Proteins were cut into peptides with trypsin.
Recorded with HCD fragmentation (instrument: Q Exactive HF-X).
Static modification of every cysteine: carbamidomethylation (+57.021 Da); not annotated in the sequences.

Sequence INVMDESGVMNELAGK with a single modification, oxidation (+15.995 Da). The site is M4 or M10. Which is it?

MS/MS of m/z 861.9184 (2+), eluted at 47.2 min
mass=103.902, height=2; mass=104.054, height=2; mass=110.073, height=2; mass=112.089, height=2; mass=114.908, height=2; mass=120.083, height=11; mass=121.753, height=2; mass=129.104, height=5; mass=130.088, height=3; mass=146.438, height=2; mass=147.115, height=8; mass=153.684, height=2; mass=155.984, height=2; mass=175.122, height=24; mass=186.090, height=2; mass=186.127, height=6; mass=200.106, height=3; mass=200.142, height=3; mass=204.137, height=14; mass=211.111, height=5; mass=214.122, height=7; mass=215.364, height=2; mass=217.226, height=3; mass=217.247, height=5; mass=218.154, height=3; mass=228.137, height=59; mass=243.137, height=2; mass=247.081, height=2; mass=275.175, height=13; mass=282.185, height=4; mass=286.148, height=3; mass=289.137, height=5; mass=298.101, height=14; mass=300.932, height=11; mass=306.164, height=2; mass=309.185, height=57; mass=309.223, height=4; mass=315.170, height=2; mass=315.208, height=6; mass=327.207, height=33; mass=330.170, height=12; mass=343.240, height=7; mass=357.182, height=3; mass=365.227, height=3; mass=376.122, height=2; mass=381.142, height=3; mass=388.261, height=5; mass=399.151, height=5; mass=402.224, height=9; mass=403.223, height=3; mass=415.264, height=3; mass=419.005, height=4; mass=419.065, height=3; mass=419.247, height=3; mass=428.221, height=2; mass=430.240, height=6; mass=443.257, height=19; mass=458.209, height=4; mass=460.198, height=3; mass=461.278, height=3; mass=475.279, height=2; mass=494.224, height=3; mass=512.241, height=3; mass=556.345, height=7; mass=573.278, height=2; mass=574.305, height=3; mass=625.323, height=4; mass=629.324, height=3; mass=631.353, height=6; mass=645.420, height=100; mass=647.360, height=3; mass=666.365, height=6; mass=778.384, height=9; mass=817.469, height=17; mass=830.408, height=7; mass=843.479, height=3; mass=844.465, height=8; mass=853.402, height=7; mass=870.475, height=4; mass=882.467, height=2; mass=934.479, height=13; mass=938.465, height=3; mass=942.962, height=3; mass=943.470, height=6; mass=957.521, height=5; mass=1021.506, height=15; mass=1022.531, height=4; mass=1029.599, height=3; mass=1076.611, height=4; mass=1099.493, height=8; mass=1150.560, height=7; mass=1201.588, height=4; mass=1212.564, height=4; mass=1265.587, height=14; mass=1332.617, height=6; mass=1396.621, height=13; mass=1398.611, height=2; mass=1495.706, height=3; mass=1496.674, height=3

The modification is on M10: INVMDESGVM[Oxidation]NELAGK. Supporting ion data: y9 at 934.479, y10 at 1021.506 and y12 at 1265.587. Fit: M10, not M4.

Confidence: high
Peak annotations: 228.137 -> b2, 327.207 -> b3, 1021.506 -> y10, 1265.587 -> y12, 204.137 -> y2, 934.479 -> y9, 275.175 -> y3, 1396.621 -> y13, 778.384 -> y7, 147.115 -> y1, 1150.560 -> y11, 853.402 -> p-17(2+), 186.127 -> y2-18, 631.353 -> y6, 129.104 -> y1-18, 388.261 -> y4, 211.111 -> b2-17, 1201.588 -> y12-64, 870.475 -> y9-64, 200.142 -> a2, 1495.706 -> y14, 130.088 -> y1-17, 357.182 -> int(NEL), 573.278 -> b5, 428.221 -> int(NELA), 376.122 -> int(MDE), 104.054 -> immonium M